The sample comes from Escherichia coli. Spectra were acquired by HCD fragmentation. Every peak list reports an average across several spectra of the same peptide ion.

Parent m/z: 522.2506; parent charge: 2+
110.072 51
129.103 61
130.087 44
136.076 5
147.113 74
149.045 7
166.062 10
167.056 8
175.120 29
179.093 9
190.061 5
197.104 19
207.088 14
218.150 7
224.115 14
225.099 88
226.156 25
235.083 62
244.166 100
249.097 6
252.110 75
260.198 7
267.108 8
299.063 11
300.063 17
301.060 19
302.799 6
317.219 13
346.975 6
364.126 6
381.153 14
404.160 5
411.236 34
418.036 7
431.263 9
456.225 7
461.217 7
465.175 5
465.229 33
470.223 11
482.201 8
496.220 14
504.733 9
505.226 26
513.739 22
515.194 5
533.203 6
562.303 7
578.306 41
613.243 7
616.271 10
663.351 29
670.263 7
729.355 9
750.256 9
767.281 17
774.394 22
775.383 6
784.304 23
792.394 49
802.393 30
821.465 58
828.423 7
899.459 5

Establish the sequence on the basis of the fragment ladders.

A neutral mass of 1042.487 Da follows from the precursor at m/z 522.2506 with charge 2+.

In the y series, reading runs from the C-terminus and begins at water plus a proton (19.018):
y1 147.113: +128.095 = K
y2 260.198: +113.085 = L/I
y3 317.219: +57.021 = G
y4 431.263: +114.044 = N
y5 562.303: +131.040 = M
y6 663.351: +101.048 = T
y7 792.394: +129.043 = E
Difference between MH+ and the last y ion: 251.10 = a gap, perhaps H + N

Series: b; read from: N-terminus; start: a proton (1.007):
b2 252.110: +251.103 = a gap, perhaps H + N
b3 381.153: +129.043 = E
b4 482.201: +101.048 = T
b5 613.243: +131.042 = M
b7 784.304: +171.061 = a gap, perhaps G + N
Final b -> MH+ less water: 241.18 = a gap, perhaps K + L/I

So far the sequence reads [251.103]ETMNGLK, with masses in place of the unread parts. L = Leu or Ile.

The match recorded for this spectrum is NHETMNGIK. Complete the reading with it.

251.103 Da is NH, whose residues add up to 251.102.
Its calculated mass is 1042.487 Da, and the precursor gives 1042.487.

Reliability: 99%
Ions assigned: immonium H 110.072 | y1-H2O+ 129.103 | y1-NH3+ 130.087 | y1+ 147.113 | a2+ 224.115 | b2-NH3+ 235.083 | internal-HE-H2O 249.097 | b2+ 252.110 | y2+ 260.198 | internal-HE 267.108 | y3+ 317.219 | b3-NH3+ 364.126 | b3+ 381.153 | internal-TMNG 404.160 | y4+ 431.263 | y8-H2O++ 456.225 | b4-NH3+ 465.175 | y8++ 465.229 | b4+ 482.201 | p-NH3++ 513.739 | y5+ 562.303 | b5+ 613.243 | y6+ 663.351 | b7-NH3+ 767.281 | b7+ 784.304 | y7+ 792.394